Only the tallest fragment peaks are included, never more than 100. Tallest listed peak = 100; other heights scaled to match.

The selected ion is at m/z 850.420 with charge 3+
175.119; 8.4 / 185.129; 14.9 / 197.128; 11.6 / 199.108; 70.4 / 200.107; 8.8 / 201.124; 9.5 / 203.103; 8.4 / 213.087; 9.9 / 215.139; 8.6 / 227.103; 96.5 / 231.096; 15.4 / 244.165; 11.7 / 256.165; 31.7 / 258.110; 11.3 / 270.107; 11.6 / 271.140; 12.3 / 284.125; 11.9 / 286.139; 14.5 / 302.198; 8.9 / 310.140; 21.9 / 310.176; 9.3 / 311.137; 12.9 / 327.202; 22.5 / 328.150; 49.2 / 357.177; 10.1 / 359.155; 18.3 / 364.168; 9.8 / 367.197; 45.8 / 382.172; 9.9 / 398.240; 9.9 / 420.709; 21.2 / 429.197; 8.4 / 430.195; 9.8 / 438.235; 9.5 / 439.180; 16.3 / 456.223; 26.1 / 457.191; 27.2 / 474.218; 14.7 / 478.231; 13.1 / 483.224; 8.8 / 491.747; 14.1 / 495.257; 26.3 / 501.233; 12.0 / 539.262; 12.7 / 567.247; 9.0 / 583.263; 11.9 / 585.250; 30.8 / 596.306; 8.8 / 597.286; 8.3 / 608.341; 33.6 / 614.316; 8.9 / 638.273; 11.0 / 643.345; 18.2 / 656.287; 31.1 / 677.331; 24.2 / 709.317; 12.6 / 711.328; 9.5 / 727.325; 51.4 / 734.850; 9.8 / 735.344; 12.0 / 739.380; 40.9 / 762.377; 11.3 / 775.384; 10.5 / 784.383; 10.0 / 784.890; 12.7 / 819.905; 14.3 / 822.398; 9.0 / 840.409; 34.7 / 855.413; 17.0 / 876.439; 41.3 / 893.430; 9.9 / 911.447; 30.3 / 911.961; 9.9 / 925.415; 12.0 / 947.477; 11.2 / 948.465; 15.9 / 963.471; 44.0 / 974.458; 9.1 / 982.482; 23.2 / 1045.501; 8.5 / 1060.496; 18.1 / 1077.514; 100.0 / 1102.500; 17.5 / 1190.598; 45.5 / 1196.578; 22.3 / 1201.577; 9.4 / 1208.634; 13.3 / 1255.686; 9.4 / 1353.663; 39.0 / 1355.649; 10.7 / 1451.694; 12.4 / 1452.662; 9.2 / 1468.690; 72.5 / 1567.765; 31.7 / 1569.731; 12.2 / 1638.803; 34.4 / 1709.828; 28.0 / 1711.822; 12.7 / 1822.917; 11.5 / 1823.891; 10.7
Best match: PETEQAALAAVDYINSHMLQGYK - firm, 99%
Molecular formula: C112H173N29O37S | Intensity explained: 76% | Measured neutral mass: 2548.238 Da | Specificity: one end was not made by the enzyme | Residues the ladder does not order: P1-E2, Y22-K23
Annotation:
- 1077.514: y9
- 227.103: b2
- 1468.690: y12
- 199.108: a2
- 727.325: b7
- 328.150: b3
- 367.197: y3
- 1190.598: y10
- 963.471: y8
- 876.439: y7
- 739.380: y6
- 1353.663: y11
- 840.409: b8
- 1638.803: y14
- 608.341: y5
- 256.165: internal AAL
- 1567.765: y13
- 656.287: b6
- 585.250: b5
- 911.447: b9
- 1709.828: y15
- 457.191: b4
- 495.257: y4
- 677.331: y11 2+
- 982.482: b10
- 327.202: internal AALA
- 1196.578: b12
- 310.140: b3-H2O
- 359.155: internal TEQ
- 1060.496: y9-NH3
- 855.413: y15 2+
- 439.180: b4-H2O
- 231.096: internal ET
- 185.129: internal AL
- 286.139: internal AVD
- 819.905: y14 2+
- 478.231: y4-NH3
- 784.890: y13 2+ iso1
- 539.262: y9 2+
- 709.317: b7-H2O
- 271.140: internal QAA
- 1569.731: b15-NH3
- 1822.917: y16
- 258.110: internal EQ
- 947.477: y17 2+
- 638.273: b6-H2O
- 775.384: y13-H2O 2+
- 357.177: internal AAVD
- 784.383: y13 2+
- 893.430: b9-H2O
- 911.961: y16 2+
- 213.087: internal ET-H2O
- 734.850: y12 2+
- 430.195: internal TEQA
- 310.176: y2
- 822.398: b8-H2O
- 203.103: internal ET-CO
- 429.197: a4

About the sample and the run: The sample under study is from Ursus arctos arctos. Conditions of this sample: material: blood plasma (EDTA); extract: 50K MWCO filter permeate. Cleavage enzyme: trypsin. MS instrument: Q Exactive HF | fragmentation: HCD.